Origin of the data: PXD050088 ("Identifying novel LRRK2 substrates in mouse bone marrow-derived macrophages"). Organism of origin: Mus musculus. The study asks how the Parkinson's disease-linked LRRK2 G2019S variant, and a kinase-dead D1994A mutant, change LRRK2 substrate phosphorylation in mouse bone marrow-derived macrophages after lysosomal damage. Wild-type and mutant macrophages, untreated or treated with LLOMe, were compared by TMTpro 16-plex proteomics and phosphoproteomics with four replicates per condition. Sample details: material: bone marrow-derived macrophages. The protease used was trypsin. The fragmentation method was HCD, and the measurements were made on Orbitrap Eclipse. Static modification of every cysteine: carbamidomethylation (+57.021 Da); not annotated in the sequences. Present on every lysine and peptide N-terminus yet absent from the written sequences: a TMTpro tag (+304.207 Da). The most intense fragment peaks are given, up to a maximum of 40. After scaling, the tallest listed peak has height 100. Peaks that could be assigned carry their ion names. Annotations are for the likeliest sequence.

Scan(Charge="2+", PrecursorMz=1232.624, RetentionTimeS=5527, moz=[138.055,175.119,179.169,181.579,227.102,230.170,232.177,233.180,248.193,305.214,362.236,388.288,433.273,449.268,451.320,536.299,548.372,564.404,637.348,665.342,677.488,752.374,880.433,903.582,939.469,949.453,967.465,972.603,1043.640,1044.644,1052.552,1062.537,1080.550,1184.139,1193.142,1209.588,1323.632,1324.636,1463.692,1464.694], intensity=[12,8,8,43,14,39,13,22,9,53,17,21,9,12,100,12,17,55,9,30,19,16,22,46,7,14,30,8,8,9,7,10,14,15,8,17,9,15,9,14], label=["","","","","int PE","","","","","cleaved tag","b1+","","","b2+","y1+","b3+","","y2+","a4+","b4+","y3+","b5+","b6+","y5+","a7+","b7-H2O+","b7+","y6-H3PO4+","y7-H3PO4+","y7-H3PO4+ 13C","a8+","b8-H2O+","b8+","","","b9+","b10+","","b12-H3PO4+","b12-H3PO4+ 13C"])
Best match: GSSESQSLENAS(+79.97)PEILK
ID confidence: 0.99
PTMs: phosphorylation on S12 | Molecular formula: C89[13C]14H173N22[15N]4O40P | Matched intensity: 70% | Bonds covered: 14 of 16 | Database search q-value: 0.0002 | Species: Mus musculus